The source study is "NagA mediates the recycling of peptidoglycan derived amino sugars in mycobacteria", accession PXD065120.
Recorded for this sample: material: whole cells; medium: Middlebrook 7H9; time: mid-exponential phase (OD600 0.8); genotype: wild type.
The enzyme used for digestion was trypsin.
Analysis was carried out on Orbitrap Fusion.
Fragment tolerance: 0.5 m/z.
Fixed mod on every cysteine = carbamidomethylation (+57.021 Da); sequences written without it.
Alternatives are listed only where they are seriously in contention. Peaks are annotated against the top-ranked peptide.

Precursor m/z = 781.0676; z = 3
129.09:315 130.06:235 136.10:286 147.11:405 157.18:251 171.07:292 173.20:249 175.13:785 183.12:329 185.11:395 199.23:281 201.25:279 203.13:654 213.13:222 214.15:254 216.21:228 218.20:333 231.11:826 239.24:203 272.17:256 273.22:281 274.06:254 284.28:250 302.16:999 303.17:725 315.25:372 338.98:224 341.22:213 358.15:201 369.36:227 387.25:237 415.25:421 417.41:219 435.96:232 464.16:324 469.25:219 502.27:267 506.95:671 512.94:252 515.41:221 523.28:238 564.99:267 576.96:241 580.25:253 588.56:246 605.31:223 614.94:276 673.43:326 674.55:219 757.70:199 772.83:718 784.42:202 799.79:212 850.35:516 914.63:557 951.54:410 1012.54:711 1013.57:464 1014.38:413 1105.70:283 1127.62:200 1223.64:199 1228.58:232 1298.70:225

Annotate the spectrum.
175.13 → y1
515.41 → y4
673.43 → y6
1012.54 → y9
506.95 → y9^2
1127.62 → y10
757.70 → y14^2
914.63 → y17^2
231.11 → b2
302.16 → b3
415.25 → b4
157.18 → y1-H2O
784.42 → y7-H2O
1223.64 → y11-NH3
213.13 → b2-H2O
203.13 → a2
387.25 → a4
1013.57 → y9 M+1

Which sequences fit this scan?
{"TEALVTNVSEGIDPLEGTPDKR": 0.99}

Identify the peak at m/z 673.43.
That peak, m/z 673.43, is y6: the last 6 residues (GTPDKR), charge 1+.

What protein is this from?
ATP/GTP-binding protein (MSMEG_1640, A0QSX9), residues 41 to 62.

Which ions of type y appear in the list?
y1, y4, y6, y9, y10, y14 and y17.